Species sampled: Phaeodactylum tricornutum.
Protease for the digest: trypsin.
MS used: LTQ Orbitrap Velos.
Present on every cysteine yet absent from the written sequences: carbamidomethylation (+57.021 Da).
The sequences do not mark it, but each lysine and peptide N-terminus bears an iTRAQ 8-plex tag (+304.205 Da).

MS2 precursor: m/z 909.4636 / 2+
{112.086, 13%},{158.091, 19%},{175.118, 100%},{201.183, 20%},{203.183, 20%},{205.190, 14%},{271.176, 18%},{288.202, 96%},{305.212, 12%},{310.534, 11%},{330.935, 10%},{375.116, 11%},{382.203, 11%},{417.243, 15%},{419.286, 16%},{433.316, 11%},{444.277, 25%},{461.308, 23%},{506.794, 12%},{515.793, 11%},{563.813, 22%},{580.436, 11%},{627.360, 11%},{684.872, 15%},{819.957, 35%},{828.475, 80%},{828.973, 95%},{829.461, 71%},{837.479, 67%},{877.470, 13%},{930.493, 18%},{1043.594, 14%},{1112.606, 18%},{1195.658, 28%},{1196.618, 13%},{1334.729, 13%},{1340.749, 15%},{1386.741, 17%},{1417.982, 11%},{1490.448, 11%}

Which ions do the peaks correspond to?
y1: 175.118
y2: 288.202
y3: 417.243
y7: 829.461
y8: 930.493
y9: 1043.594
b1: 461.308
y1-NH3: 158.091
y2-NH3: 271.176
y10-H3PO4: 1112.606
a1: 433.316
imm. R-NH3: 112.086
whole tag: 305.212

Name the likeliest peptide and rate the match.
1. RM(+15.99)S(+79.97)LTGQNIEIR: fairly high, 95%

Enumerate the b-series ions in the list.
b1.

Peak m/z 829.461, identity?
Ion y7 is the peak at m/z 829.461: the last 7 residues (GQNIEIR), charge 1+.